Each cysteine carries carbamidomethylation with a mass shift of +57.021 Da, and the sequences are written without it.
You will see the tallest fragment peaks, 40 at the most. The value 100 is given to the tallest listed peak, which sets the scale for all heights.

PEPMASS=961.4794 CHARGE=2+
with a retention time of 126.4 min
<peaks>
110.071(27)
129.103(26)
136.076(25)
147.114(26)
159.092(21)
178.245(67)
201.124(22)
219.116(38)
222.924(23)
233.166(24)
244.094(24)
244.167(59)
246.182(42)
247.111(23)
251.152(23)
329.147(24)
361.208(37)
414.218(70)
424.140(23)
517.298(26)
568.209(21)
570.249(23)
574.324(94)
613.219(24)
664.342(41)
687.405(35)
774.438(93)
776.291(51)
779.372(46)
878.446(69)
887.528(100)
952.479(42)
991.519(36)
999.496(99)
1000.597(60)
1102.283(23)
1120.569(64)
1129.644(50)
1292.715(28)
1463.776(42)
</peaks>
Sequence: QDNTGNYEILSIGGVDVK
Match probability: 99%
Other candidates: none
Chemical formula: C82H132N22O31 | Theoretical neutral mass: 1920.9429 Da | Precursor error: +0.7 ppm | Intensity explained: 52% | Backbone bonds with an ion: 13 of 17 | Organism: Caenorhabditis elegans | Observed mass: 1920.944 Da | Residues the ladder does not order: Q1-D2, N3-T4, G5-N6, G14-V15
Marked peaks:
147.114	y1 +K
246.182	y2 +V
361.208	y3 +D
517.298	y5 +GV
574.324	y6 +G
687.405	y7 +I
774.438	y8 +S
887.528	y9 +L
1000.597	y10 +I
1129.644	y11 +E
1292.715	y12 +Y
1463.776	y14 +GN
244.094	b2 +QD
129.103	y1-H2O
613.219	b6-NH3
776.291	b7-NH3
952.479	parent-H2O²⁺
201.124	internal LS
329.147	internal GGVD
136.076	imm(Y)

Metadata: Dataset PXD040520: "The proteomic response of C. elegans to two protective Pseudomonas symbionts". The material is from Caenorhabditis elegans. The sample: material: whole body; genotype: wild type; treatment: Pseudomonas lurida MYb11; time: 12 h post L4 (young adult); medium: peptone-free medium plates. Enzyme: trypsin. Acquired on Orbitrap Fusion Lumos with HCD.